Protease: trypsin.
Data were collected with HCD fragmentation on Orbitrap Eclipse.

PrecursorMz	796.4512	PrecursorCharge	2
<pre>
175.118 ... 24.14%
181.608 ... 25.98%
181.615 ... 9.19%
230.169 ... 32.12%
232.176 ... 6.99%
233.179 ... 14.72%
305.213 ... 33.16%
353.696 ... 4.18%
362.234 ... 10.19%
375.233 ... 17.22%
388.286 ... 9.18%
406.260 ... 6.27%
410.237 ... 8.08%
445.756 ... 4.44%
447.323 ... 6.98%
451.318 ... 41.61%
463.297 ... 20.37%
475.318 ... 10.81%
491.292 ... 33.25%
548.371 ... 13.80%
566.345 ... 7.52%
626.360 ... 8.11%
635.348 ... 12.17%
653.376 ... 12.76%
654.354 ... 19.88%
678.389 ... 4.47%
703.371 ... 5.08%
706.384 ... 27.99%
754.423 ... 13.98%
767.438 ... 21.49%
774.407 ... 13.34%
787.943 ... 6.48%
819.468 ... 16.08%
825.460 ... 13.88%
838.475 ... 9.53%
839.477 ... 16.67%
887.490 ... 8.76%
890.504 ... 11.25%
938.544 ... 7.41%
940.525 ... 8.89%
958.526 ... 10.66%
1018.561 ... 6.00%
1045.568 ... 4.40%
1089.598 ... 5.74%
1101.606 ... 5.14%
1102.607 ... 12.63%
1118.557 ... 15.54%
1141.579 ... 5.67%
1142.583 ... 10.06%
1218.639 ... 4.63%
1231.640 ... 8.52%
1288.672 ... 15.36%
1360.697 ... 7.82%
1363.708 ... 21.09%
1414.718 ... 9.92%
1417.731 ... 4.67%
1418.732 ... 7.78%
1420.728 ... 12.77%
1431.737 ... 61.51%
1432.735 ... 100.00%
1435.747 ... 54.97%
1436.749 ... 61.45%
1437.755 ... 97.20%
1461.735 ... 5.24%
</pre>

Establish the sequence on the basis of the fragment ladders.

The precursor is at m/z 796.4512, its charge is 2+, and its neutral mass is 1590.888 Da.

Reading the y ions from the C-terminus, with water plus a proton (19.018) as the start:
y1 451.318: +432.300 = K(+304.21)
y2 566.345: +115.027 = D
y3 653.376: +87.031 = S
y4 754.423: +101.047 = T
y5 825.460: +71.037 = A
y6 938.544: +113.084 = L/I
y7 1101.606: +163.062 = Y
How far from the last y ion to MH+? 490.29 = W with the terminal +304.21

The b ladder begins at 1.007 (a proton) and is read from the N-terminus:
b1 491.292: +490.285 = W with the terminal +304.21
b2 654.354: +163.062 = Y
b3 767.438: +113.084 = L/I
b4 838.475: +71.037 = A
b(n) 1141.579: +303.104 = a stretch of undetermined residues
MH+ - H2O - last b ion: 432.31 = K(+304.21)

The matched peptide reads (+304.21)-WYLATSDK(+304.21) and has a calculated mass of 1590.890 Da. Caveat: nothing in these steps tells L from I.

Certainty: confident
Interpreted peaks: [(305.213, "cleaved tag"), (451.318, "y1"), (463.297, "a1"), (491.292, "b1"), (566.345, "y2"), (626.360, "a2"), (653.376, "y3"), (654.354, "b2"), (754.423, "y4"), (767.438, "b3"), (787.943, "p-NH3++"), (825.460, "y5"), (838.475, "b4"), (938.544, "y6"), (1101.606, "y7"), (1141.579, "b7")]
Likely interfering peptide: (+304.21)-GLC(+57.02)AIAQAESLR, 2+, precursor 796.94. Ions: y1 175.118, y3 375.233, b2 475.318, b3 635.348, y6 703.371, b4 706.384, y7 774.407, b5 819.468, y8 887.490, b6 890.504, y9 958.526, b7 1018.561, b8 1089.598, y10 1118.557, b9 1218.639, y11 1231.640